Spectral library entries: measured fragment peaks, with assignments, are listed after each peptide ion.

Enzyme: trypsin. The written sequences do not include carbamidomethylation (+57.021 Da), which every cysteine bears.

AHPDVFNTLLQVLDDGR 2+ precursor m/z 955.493
110.071 82 = immonium H
120.081 77 = immonium F
129.102 34
136.076 59
136.087 51
147.112 29
159.091 43
164.081 30
166.061 137
175.119 52 = y1
181.108 222 = a2
183.149 27
192.076 290
201.123 50 = int. LD-CO
209.103 999 = b2
211.107 24
213.087 159 = int. PD
227.174 26 = int. LL
228.134 25 = int. QV
229.118 34 = int. LD
232.140 219 = y2
243.108 55
263.113 27
284.160 34
312.155 178 = int. PDV
347.166 137 = y3
406.171 27
421.182 65 = b4
431.229 34
459.221 44 = int. PDVF
462.194 67 = y4
492.256 40 = a5
520.249 84 = b5
556.240 27
573.265 33 = int. PDVFN
575.275 73 = y5
649.308 27 = b6-H2O
654.382 25
656.302 35
667.319 34 = b6
674.348 77 = y6
769.384 34
770.372 28
785.379 32 = y7-NH3
802.404 133 = y7
842.433 26 = y15-H2O^2
842.933 62 = y15-NH3^2
851.442 144 = y15^2
883.467 37
910.956 36
911.471 45
915.486 159 = y8
920.470 35
938.396 43
946.482 31 = prec-H2O^2
1028.568 118 = y9
1129.617 127 = y10
1180.586 26
1243.660 155 = y11
1390.731 207 = y12
1489.799 103 = y13
1604.826 39 = y14
1684.858 30 = y15-NH3
1701.876 532 = y15
How sure: 0.99

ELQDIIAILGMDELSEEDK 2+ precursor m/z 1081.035
110.071 146
120.081 350
129.102 274 = y1-H2O
130.065 140
130.086 181 = y1-NH3
136.076 314
147.112 282 = y1
159.091 413
173.129 181 = int. LS-CO
175.119 326
183.149 179
185.128 139 = int. IA
197.128 213
201.123 334 = int. LS
215.138 156 = a2
217.082 196 = int. SE
228.134 151
229.118 219 = int. DI
242.150 211 = int. LQ
243.109 214
243.133 142 = b2
244.093 354 = int. QD
288.203 174
303.323 152
332.193 193
342.202 179 = int. DII
353.181 242 = b3-H2O
357.176 284 = int. LQD
358.158 126 = int. DEL
388.146 150
408.194 159
468.208 453 = b4-H2O
484.203 148
486.219 384 = b4
501.230 228
520.227 160 = y4
553.299 136
571.306 154 = a5
581.291 164 = b5-H2O
599.304 351 = b5
607.253 367 = y5
663.349 144
712.386 158 = b6
783.422 329 = b7
849.381 153 = y7
896.505 141 = b8
1061.537 173
1095.452 189 = y9
1152.468 999 = y10
1157.560 189
1159.588 169
1163.574 178
1265.554 701 = y11
1270.632 165
1378.641 233 = y12
1399.135 135
1399.655 220
1417.703 339
1449.668 491 = y13
1515.705 163
1516.713 274
1548.751 305
1562.760 335 = y14
1661.826 197
How sure: 0.99